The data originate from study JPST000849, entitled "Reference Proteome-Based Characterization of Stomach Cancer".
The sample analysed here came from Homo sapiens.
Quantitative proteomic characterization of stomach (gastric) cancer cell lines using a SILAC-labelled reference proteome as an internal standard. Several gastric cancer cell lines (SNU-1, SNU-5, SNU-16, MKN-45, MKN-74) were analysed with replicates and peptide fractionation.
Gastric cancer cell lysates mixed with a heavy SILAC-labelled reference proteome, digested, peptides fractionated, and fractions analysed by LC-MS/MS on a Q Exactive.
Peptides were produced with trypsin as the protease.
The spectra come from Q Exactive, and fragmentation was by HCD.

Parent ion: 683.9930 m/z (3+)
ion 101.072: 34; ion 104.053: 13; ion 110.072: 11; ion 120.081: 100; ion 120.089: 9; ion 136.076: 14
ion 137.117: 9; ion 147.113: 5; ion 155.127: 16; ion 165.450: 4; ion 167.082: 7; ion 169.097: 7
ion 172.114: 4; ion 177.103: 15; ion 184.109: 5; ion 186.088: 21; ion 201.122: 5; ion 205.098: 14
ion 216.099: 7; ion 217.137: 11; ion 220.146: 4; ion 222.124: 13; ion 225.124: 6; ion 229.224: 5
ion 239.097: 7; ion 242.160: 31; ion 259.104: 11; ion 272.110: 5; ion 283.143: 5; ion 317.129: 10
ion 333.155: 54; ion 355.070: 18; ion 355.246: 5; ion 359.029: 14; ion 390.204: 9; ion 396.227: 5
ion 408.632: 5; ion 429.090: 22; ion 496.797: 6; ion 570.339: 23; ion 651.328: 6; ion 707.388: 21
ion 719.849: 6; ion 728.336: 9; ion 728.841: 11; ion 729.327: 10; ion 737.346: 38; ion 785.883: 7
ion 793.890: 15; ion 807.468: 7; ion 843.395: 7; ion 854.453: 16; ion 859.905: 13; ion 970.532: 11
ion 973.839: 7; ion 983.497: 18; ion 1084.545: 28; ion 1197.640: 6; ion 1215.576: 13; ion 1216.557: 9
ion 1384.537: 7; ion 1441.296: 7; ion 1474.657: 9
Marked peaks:
ion	m/z
y1	155.127
y2	242.160
y3	355.246
y5	570.339
y6	707.388
y7	854.453
y8	983.497
y9	1084.545
y10	1215.576
y13++	737.346
y14++	793.890
b2	205.098
b3	333.155
y1-H2O	137.117
y13-H2O++	728.336
y13-NH3++	728.841
a2	177.103
internal-GQ	186.088
internal-IS	201.122
internal-SQ	216.099
internal-GSN	259.104
internal-GQM	317.129
imm Q	101.072
imm M	104.053
imm H	110.072
imm F	120.081
Proposed peptide: FGQMLGSNMTEFHSQISK[+8.0142]
Confidence in the match: firm, 99%
Modified residues: a heavy SILAC label on K18 | Calculated monoisotopic mass: 2048.9539 Da | Error: +1.6 ppm | Matched intensity: 64% | Bond coverage: 13 of 17 | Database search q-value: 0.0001 | Taxon: Homo sapiens | Neutral mass: 2048.957 Da | Residues whose order the peaks leave open: F1-G2, G6-N8, S14-Q15